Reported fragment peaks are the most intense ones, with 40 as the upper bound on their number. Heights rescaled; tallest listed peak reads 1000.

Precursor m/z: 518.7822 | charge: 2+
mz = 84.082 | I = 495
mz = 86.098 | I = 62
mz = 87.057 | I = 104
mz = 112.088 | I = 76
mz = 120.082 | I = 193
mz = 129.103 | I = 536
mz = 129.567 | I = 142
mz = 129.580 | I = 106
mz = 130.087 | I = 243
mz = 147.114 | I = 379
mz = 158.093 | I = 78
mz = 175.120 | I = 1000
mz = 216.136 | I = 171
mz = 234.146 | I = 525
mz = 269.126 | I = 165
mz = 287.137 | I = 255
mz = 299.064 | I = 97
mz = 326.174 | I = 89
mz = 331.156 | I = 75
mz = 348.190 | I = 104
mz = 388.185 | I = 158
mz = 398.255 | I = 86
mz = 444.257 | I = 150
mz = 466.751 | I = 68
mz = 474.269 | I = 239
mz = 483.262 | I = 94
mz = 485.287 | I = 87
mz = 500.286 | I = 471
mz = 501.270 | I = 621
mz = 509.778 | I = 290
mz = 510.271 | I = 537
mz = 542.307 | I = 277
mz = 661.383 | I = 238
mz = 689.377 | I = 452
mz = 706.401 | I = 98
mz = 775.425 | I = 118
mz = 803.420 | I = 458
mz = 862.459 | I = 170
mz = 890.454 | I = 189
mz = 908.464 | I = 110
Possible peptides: {"RGK(+56.03)SGFNSK": 0.90}
PTMs: propionylation on K3 | Theoretical neutral mass: 1035.5461 Da | Precursor mass error: +3.6 ppm | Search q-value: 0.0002 | Observed mass: 1035.550 Da | Residues the ladder does not order: R1-K3
Matched peaks: 147.114 (y1), 234.146 (y2), 348.190 (y3), 398.255 (b3), 485.287 (b4), 542.307 (b5), 689.377 (b6), 803.420 (b7), 890.454 (b8), 129.103 (y1-H2O), 130.087 (y1-NH3), 216.136 (y2-H2O), 661.383 (a6), 775.425 (a7), 862.459 (a8), 509.778 (p-H2O^2+), 510.271 (p-NH3^2+), 84.082 (K-NH3 immonium), 87.057 (N immonium), 112.088 (R-NH3 immonium), 120.082 (F immonium)

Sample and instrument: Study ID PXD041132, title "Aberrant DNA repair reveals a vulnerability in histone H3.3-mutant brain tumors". The sample under study is from Homo sapiens. Conditions of this sample: strain: U2OS; material: cells (histone gel bands from total extract). Digested with trypsin. Mass spectrometer Q Exactive HF, fragmentation HCD.